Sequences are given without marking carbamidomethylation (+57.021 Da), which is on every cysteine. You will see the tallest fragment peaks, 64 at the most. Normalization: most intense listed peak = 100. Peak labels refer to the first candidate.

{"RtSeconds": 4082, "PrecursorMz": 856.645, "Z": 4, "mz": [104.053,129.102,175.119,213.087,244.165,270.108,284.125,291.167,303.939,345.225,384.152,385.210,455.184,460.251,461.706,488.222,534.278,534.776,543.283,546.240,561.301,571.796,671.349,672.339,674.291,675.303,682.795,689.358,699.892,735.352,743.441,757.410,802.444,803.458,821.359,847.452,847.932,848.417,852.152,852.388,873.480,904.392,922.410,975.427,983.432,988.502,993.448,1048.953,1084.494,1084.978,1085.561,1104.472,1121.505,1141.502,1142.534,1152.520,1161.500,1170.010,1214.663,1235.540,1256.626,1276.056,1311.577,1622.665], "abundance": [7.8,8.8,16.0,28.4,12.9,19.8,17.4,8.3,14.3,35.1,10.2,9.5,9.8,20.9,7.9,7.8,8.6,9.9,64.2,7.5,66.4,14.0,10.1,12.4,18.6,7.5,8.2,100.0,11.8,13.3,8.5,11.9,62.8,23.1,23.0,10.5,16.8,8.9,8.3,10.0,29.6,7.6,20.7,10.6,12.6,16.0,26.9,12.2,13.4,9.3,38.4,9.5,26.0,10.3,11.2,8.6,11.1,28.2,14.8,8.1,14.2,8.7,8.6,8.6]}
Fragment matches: 104.053 imm M | 175.119 y(1) | 213.087 internal PD | 270.108 internal GPD | 284.125 internal PDA | 345.225 y(3) | 460.251 y(4) | 461.706 b(7)++ | 488.222 b(8)-H2O++ | 534.278 y(10)-H2O++ | 534.776 y(10)-NH3++ | 543.283 y(10)++ | 546.240 b(4) | 561.301 y(5) | 571.796 y(11)++ | 671.349 y(6)-H2O | 672.339 y(6)-NH3 | 674.291 b(5) | 682.795 b(11)++ | 689.358 y(6) | 802.444 y(7) | 821.359 b(6) | 852.152 parent-H2O++++ | 852.388 parent-NH3++++ | 873.480 y(8) | 904.392 b(7)-H2O | 922.410 b(7) | 975.427 b(8)-H2O | 983.432 b(17)++ | 988.502 y(9) | 993.448 b(8) | 1048.953 b(18)++ | 1085.561 y(10) | 1104.472 b(9)-NH3 | 1121.505 b(9) | 1141.502 b(21)++ | 1161.500 b(22)-NH3++ | 1170.010 b(22)++ | 1235.540 b(10) | 1256.626 y(13) | 1276.056 b(24)++ | 1311.577 b(25)++ | 1622.665 b(13)
Proposed sequence: ERMEQFTAQNEEEKTGGMAGGGPDALQTDGLR, 0.99
Mods: none | Formula: C139H223N43O54S2 | Theoretical neutral mass: 3422.5467 Da | Share of listed intensity explained: 79% | Cleavages seen: 22 of 31 | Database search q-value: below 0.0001 | Protein match: Synaptopodin-2 (Synpo2, Q91YE8) | Neutral mass: 3422.551 Da

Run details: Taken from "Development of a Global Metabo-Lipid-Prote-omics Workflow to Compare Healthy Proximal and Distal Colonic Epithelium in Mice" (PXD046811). Sample organism: Mus musculus. The sample: genotype: wild type; health: healthy. Peptides were generated by digestion with trypsin. MS/MS on Q Exactive HF-X, fragmentation by HCD.